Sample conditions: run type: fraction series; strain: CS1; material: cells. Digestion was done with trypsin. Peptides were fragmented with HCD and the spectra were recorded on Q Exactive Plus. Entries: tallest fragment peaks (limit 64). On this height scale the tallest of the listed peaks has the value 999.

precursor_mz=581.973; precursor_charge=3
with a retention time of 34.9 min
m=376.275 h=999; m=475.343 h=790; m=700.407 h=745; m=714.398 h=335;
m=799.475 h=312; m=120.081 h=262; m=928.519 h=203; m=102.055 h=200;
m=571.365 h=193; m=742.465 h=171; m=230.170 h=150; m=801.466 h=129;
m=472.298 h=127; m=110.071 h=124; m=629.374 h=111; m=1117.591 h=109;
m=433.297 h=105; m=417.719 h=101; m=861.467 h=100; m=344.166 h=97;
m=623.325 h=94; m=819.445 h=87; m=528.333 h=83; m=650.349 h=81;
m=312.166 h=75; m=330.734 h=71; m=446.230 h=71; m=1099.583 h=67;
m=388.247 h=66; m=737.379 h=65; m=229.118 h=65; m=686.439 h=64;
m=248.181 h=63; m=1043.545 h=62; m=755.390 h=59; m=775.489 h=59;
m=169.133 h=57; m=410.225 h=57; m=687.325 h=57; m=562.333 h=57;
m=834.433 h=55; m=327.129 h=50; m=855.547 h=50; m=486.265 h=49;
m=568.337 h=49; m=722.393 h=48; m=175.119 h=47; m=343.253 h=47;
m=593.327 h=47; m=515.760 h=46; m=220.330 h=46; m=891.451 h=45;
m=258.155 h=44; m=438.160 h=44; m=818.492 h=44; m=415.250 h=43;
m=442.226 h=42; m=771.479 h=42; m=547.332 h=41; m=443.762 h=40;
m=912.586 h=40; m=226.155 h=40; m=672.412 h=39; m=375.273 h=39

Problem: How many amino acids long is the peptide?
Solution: 13 residues long.

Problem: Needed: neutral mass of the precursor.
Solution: Evaluating 3 × (m/z − 1.00728) gives 1742.897 Da.

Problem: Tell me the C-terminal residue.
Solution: R, arginine.

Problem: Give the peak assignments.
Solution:
y1 +R	175.119
y5	687.325
y5^2	344.166
y7^2 +PV	442.226
y8^2 +F	515.760
b2 +(+229.16)-AN	415.250
b3 +L	528.333
b5 +AD	714.398
b6 +F	861.467
y2-CH4SO	258.155
y4-CH4SO	486.265
y5-CH4SO	623.325
y5-CH4SO^2	312.166
y6-CH4SO	722.393
y7-CH4SO	819.445
y7-CH4SO^2	410.225
imm E	102.055
imm H	110.071
imm F	120.081
cleaved tag	230.170

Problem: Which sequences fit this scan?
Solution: {"(+229.16)-ANLADFPVHVEM(+15.99)R": "99%"}

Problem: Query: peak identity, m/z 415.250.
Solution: The peak at m/z 415.250 is the ion b2, which here means the first 2 residues (AN), charge 1+.

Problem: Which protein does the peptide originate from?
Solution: ATP-grasp domain-containing protein (E8L03_03710, A0ABX6NLV3), residues 244 to 256 (shared; other genes: 1).

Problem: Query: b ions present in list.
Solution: b2, b3, b5 and b6.

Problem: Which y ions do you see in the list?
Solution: y1, y5, y7 and y8.